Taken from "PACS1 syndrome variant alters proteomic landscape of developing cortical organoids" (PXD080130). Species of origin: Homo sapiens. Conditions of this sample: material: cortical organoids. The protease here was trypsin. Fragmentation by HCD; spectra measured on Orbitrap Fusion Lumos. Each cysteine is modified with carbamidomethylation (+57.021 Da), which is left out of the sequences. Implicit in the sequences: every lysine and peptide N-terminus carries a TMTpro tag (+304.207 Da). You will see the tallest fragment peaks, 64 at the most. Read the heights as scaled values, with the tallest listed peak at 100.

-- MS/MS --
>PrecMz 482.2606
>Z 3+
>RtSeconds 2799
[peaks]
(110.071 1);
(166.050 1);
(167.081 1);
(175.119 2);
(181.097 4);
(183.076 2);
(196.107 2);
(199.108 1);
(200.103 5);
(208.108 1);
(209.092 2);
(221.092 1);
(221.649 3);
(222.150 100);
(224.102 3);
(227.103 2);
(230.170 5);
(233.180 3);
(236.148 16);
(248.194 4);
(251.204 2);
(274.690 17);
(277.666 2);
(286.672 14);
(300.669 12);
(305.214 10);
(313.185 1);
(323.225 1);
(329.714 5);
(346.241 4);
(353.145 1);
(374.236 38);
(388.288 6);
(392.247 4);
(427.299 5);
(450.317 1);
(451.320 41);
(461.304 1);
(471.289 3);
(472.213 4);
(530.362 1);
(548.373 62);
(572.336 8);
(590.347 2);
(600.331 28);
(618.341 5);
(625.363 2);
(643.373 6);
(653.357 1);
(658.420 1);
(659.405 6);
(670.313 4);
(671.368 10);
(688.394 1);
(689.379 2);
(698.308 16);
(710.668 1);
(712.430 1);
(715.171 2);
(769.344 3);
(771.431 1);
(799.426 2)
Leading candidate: S[+79.9663]PEAQPK (99%)
PTMs: phosphorylation on S1
Calculated monoisotopic mass: 1443.7620 Da
Error: -1.4 ppm
Matched intensity: 51%
Backbone bonds with an ion: 5 of 6
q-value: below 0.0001
From protein: Double-stranded RNA-specific adenosine deaminase (ADAR, P55265)
Protein positions: 825-831
Taxon: Homo sapiens
Precursor neutral mass: 1443.760 Da
Ions assigned: 451.320 -> y1 +K, 548.373 -> y2 +P, 274.690 -> y2^2, 374.236 -> y4^2 +AQ, 472.213 -> b1 +S[+79.9663], 698.308 -> b3 +PE, 769.344 -> b4 +A, 530.362 -> y2-H2O, 658.420 -> y3-H2O, 659.405 -> y3-NH3, 471.289 -> b2-H3PO4, 600.331 -> b3-H3PO4, 671.368 -> b4-H3PO4, 799.426 -> b5-H3PO4, 670.313 -> a3, 199.108 -> int PE-CO, 200.103 -> int AQ, 209.092 -> int PE-H2O, 227.103 -> int PE, 305.214 -> whole tag